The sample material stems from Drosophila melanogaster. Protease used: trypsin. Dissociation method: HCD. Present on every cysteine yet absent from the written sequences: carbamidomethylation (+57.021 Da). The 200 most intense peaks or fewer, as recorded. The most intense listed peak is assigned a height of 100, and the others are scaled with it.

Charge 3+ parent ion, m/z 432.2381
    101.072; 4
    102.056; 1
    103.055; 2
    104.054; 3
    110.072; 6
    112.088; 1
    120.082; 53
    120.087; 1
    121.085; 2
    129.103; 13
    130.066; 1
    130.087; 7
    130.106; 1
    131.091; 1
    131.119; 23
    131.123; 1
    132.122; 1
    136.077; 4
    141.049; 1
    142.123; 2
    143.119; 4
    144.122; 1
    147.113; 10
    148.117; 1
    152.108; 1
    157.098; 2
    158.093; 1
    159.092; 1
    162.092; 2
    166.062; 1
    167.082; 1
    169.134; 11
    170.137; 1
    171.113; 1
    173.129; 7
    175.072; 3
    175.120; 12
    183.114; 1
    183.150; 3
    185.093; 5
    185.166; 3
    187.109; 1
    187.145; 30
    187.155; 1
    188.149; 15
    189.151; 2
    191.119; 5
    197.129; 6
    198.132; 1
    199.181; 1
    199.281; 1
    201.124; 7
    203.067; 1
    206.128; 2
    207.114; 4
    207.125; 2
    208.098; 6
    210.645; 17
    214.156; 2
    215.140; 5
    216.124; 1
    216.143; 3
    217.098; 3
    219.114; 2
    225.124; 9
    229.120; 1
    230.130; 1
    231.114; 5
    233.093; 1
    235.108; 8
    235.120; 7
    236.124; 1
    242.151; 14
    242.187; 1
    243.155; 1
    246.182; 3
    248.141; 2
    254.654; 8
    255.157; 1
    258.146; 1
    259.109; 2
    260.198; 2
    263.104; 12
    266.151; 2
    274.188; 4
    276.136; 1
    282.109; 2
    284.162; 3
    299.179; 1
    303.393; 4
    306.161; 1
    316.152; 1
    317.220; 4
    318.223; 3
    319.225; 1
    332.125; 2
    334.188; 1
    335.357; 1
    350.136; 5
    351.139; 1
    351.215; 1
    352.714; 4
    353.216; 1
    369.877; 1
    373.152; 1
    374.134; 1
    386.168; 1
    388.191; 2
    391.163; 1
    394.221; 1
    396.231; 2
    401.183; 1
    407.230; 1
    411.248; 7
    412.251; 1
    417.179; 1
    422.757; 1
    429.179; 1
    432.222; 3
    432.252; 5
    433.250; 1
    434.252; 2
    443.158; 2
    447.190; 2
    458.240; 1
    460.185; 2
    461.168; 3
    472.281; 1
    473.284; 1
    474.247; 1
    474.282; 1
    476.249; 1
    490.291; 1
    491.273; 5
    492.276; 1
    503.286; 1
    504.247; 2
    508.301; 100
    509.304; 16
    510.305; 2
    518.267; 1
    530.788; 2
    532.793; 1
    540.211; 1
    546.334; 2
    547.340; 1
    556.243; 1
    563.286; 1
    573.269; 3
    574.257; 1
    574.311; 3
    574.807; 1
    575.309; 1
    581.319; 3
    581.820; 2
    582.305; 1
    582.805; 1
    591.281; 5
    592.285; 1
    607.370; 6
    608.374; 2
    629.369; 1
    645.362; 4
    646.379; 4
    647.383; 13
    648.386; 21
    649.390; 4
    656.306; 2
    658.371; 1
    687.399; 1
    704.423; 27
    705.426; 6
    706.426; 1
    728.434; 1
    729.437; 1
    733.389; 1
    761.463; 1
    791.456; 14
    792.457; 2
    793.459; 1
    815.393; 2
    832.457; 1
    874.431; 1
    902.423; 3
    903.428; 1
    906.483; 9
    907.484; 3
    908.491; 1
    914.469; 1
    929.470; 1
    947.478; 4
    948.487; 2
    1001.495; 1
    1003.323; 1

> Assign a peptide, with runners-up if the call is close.
LQFDSPVPHVR, probability 99%

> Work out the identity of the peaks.
101.072 [imm(Q)]; 110.072 [imm(H)]; 112.088 [imm(R-NH3)]; 120.082 [imm(F)]; 121.085 [imm(F) 13C]; 157.098 [int(SP-CO)]; 158.093 [y1-NH3]; 167.082 [int(SP-H2O)]; 169.134 [int(PV-CO)]; 170.137 [int(PV-CO) 13C]; 175.072 [int(DS-CO)]; 175.120 [y1]; 185.093 [int(SP)]; 197.129 [int(PV)]; 198.132 [int(PV) 13C]; 203.067 [int(DS)]; 206.128 [y3^2]; 207.125 [int(PH-CO)]; 214.156 [a2]; 225.124 [b2-NH3]; 235.108 [int(FD-CO)]; 235.120 [int(PH)]; 236.124 [int(PH) 13C]; 242.151 [b2]; 243.155 [b2 13C]; 248.141 [int(QF-CO)]; 254.654 [y4^2]; 255.157 [y4^2 13C]; 263.104 [int(FD)]; 266.151 [int(SPV-H2O)]; 274.188 [y2]; 276.136 [int(QF)]; 284.162 [int(SPV)]; 332.125 [int(FDS-H2O)]; 334.188 [int(VPH)]; 350.136 [int(FDS)]; 351.139 [int(FDS) 13C]; 352.714 [y6^2]; 353.216 [y6^2 13C]; 391.163 [int(QFD)]; 394.221 [y3-NH3]; 396.231 [y7^2]; 411.248 [y3]; 412.251 [y3 13C]; 447.190 [int(FDSP)]; 476.249 [a4]; 490.291 [y4-H2O]; 491.273 [y4-NH3]; 492.276 [y4-NH3 13C]; 504.247 [b4]; 508.301 [y4]; 509.304 [y4 13C]; 510.305 [y4 13C2]; 563.286 [a5]; 573.269 [b5-H2O]; 574.257 [b5-NH3]; 582.305 [y10-H2O^2]; 591.281 [b5]; 592.285 [b5 13C]; 607.370 [y5]; 608.374 [y5 13C]; 687.399 [y6-NH3]; 704.423 [y6]; 705.426 [y6 13C]; 706.426 [y6 13C2]; 791.456 [y7]; 792.457 [y7 13C]; 793.459 [y7 13C2]; 906.483 [y8]; 907.484 [y8 13C]; 908.491 [y8 13C2]

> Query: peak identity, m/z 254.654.
Ion: y4^2. m/z: 254.654. Corresponds to the last 4 residues (PHVR), charge 2+.

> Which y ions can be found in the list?
y1, y2, y3, y4, y5, y6, y7 and y8.